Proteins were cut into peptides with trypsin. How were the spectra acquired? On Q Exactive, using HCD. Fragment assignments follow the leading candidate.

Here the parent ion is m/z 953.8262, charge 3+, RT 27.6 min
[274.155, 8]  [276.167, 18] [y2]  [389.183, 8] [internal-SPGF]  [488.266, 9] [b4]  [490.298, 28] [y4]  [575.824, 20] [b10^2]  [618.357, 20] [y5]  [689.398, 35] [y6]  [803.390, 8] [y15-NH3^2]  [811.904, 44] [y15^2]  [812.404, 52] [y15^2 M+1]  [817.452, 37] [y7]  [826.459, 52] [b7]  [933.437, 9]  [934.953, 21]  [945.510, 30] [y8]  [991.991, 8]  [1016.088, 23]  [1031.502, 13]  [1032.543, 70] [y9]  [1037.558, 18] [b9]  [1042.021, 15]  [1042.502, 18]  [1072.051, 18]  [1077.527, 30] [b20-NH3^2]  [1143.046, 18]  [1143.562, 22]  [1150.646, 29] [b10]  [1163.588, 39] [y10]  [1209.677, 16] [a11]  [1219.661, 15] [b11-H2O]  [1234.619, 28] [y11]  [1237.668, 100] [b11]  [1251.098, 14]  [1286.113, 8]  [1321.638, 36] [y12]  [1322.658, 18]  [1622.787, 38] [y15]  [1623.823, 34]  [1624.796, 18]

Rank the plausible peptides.
- VMTRPQLPNLSPGFSAMSQQAQTLTR (0.99)

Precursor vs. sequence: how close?
The error is +1.3 ppm relative to the theoretical m/z of 953.8250.

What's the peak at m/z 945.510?
m/z 945.510 is labelled y8, which refers to the last 8 residues (QQAQTLTR), charge 1+.